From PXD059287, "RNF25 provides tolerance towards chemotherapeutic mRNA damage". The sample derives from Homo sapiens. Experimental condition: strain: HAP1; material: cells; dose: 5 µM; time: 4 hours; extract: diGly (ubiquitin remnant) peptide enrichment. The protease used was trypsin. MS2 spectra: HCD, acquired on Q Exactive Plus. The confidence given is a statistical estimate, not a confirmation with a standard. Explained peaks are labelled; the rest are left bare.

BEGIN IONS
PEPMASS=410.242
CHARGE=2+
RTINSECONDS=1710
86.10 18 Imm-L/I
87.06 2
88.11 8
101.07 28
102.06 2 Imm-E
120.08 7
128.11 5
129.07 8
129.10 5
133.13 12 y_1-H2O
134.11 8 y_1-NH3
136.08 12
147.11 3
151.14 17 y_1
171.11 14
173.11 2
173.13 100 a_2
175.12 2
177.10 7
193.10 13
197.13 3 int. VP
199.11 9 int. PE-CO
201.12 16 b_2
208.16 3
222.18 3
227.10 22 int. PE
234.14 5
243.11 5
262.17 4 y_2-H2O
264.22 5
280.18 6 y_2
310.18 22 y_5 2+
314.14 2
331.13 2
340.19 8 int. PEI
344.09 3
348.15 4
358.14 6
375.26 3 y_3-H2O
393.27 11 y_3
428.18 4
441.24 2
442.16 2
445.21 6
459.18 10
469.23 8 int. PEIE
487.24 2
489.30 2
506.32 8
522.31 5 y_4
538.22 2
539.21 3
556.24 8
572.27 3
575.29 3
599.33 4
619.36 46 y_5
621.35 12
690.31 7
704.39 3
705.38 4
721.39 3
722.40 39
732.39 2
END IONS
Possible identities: {"TVPEIEK[Label:2H(4)]": 0.99}
Modified residues: a SILAC label on K7
Chemical formula: C36H58[2H]4N8O13
Matched intensity: 53%
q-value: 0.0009
Protein: General transcription and DNA repair factor IIH helicase subunit XPD (ERCC2, P18074)
Residues: 76-82
Measured neutral mass: 818.469 Da
Residues whose order the peaks leave open: T1-V2